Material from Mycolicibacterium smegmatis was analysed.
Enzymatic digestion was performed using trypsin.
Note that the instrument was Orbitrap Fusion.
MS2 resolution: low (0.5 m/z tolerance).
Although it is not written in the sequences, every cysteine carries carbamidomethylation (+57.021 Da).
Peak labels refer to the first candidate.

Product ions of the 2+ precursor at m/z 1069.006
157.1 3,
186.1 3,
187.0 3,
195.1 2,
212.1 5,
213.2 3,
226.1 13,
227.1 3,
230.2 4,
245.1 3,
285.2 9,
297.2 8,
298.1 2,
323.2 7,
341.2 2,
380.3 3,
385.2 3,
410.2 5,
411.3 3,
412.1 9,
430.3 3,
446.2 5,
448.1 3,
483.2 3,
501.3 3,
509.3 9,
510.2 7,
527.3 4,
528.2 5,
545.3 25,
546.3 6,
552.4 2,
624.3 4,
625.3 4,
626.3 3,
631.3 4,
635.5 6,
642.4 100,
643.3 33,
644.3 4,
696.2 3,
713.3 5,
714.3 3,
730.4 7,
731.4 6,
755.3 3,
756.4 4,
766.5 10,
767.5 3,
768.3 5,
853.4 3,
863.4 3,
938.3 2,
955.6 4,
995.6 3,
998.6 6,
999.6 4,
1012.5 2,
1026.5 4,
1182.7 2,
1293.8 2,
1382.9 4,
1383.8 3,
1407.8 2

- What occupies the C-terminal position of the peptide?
  Aspartate (D).

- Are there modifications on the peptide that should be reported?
  None to report.

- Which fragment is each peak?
  b2 = 157.1; y2-H2O = 245.1; b3 = 285.2; y4-H2O = 430.3; y4 = 448.1; b5-H2O = 483.2; b5 = 501.3; y5-H2O = 527.3; y5 = 545.3; y5 13C = 546.3; y6-H2O = 624.3; y6 = 642.4; y6 13C = 643.3; b7-NH3 = 713.3; b7-NH3 13C = 714.3; b7 = 730.4; y8-NH3 = 853.4; b9 = 955.6; y9 = 998.6; y9 13C = 999.6; b10 = 1026.5; y11 = 1182.7; y12-NH3 = 1293.8; b13 = 1382.9; b13 13C = 1383.8; y13 = 1407.8

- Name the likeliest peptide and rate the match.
  VGQTDNDPQAIKDLPPQGED
Assignment confidence: secure, 99%
Next best: -

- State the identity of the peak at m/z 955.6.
  For m/z 955.6, the assignment is b9: the first 9 residues (VGQTDNDPQ), charge 1+.

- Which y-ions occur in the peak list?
  y4, y5, y6, y9, y11 and y13.